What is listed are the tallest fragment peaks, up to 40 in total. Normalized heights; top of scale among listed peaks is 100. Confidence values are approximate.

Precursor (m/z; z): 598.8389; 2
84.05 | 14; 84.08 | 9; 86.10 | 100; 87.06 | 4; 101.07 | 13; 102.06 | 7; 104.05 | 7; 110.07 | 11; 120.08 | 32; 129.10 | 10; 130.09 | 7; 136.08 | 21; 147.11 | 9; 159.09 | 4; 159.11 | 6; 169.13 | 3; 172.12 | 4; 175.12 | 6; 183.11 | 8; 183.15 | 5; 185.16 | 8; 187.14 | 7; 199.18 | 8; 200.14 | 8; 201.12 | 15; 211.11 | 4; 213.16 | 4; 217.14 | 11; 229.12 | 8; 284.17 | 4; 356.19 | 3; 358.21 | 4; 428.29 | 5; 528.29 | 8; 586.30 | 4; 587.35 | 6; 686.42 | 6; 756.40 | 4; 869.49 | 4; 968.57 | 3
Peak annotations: 84.05 (imm. E-H2O), 84.08 (imm. K-NH3), 86.10 (imm. L/I), 102.06 (a_1), 110.07 (imm. H), 120.08 (imm. F), 129.10 (y_1-H2O), 130.09 (y_1-NH3), 147.11 (y_1), 185.16 (internal VL-CO), 201.12 (a_2), 211.11 (b_2-H2O), 213.16 (internal VL), 229.12 (b_2), 284.17 (y_2), 528.29 (y_4), 756.40 (y_6), 869.49 (y_7), 968.57 (y_8)
Proposed sequence: EVVLIDPFHK - 99%
Modifications: none
Molecular formula: C57H89N13O15
Mass error: +2.6 ppm
Intensity explained: 64%
Cleavages seen: 6 of 9
Measured neutral mass: 1195.663 Da
Specificity: one end was not made by the enzyme
Residues whose order the peaks leave open: E1-V2, I5-D6, P7-F8

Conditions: The proteins had been digested by trypsin. The technique used to fragment the peptides was HCD.